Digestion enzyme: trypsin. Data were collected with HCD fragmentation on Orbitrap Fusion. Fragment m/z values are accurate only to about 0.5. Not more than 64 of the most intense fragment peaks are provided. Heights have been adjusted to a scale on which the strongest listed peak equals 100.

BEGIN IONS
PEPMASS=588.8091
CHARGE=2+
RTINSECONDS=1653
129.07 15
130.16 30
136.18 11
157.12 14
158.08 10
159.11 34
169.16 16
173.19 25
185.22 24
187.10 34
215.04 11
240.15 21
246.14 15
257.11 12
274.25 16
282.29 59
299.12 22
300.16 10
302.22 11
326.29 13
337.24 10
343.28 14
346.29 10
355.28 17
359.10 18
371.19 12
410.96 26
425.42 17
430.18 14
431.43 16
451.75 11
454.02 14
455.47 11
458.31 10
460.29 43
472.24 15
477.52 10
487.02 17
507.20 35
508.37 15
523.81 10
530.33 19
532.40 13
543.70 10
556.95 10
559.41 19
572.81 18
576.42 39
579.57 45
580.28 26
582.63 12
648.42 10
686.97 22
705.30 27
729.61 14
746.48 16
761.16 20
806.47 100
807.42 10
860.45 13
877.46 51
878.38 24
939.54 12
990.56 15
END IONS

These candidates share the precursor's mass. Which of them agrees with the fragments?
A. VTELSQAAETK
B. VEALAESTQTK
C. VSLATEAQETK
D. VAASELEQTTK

Choose C, VSLATEAQETK. A count of matched b and y ions gives 2 for A, 4 for B, 9 for C and 2 for D.

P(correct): 0.99
What each peak is:
ion	m/z
y5	576.42
y6	705.30
y7	806.47
y8	877.46
y9	990.56
b2	187.10
b4	371.19
b5	472.24
y1-NH3	130.16
y8-NH3	860.45
b2-H2O	169.16
b3-H2O	282.29
a2	159.11
a4	343.28
p-H2O++	579.57
y7 isotope	807.42
y8 isotope	878.38